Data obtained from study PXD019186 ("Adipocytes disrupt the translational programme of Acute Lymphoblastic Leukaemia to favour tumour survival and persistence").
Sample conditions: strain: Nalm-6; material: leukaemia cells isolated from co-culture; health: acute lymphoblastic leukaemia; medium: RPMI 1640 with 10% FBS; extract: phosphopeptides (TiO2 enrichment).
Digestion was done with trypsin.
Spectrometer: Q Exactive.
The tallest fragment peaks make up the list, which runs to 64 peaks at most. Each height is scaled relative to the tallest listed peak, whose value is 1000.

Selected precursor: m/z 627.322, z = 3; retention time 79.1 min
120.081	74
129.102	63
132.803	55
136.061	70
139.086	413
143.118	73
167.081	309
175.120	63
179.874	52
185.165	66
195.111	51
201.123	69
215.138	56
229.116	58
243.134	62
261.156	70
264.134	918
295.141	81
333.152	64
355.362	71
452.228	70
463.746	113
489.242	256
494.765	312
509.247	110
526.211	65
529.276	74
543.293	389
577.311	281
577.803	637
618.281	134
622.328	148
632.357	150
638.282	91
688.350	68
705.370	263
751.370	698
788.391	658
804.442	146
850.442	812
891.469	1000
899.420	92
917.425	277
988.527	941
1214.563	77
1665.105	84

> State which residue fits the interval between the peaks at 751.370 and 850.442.
The spacing comes out at 99.072. That corresponds to valine (V), residue mass 99.068.

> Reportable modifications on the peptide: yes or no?
Nope.

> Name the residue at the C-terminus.
K, that is, lysine.

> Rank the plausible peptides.
LSHNGIEVIEGLENNNK
ID confidence: 99%

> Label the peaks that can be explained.
- 129.102: y(1)-H2O
- 201.123: b(2)
- 261.156: y(2)
- 452.228: b(4)
- 489.242: y(4)
- 509.247: b(5)
- 618.281: y(5)
- 622.328: b(6)
- 751.370: b(7)
- 788.391: y(7)
- 850.442: b(8)
- 899.420: y(8)-H2O
- 917.425: y(8)

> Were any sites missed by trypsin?
None.

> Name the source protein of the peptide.
Protein phosphatase 1 regulatory subunit 7 (PPP1R7, Q15435), residues 259 to 275.

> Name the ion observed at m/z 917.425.
m/z 917.425 is assigned as y(8), that is, the last 8 residues (EGLENNNK), charge 1+.